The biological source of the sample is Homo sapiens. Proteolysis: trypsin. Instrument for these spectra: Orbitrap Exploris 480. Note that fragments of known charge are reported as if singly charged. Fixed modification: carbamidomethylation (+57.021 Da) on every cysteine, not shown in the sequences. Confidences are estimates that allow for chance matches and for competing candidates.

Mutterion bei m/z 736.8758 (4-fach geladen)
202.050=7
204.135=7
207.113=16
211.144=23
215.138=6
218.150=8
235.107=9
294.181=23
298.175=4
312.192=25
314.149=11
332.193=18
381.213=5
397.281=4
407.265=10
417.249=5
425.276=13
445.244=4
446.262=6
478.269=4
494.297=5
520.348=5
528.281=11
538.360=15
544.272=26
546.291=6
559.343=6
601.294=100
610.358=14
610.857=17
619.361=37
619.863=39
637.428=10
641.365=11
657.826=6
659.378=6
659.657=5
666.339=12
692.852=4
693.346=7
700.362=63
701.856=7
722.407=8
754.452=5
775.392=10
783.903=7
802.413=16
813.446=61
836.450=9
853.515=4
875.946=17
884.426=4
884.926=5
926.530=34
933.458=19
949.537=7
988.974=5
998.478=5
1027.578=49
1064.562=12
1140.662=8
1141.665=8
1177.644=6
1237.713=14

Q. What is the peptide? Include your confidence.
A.
#1 QKRPSSGTIFNDAFW[+31.9898]LDLNYLEVAK, probability 90%

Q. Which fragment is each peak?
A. 218.150: y2, 446.262: y4, 559.343: y5, 722.407: y6, 836.450: y7, 949.537: y8, 1064.562: y9, 1177.644: y10, 478.269: b9^2, 666.339: b12^2, 701.856: b13^2, 775.392: b14^2, 884.426: b15^2, 998.478: b17^2, 933.458: b24^3, 657.826: b12-NH3^2, 692.852: b13-H2O^2, 693.346: b13-NH3^2, 884.926: b15^2+i

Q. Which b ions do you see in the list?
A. b9, b12, b13, b14, b15, b17 and b24.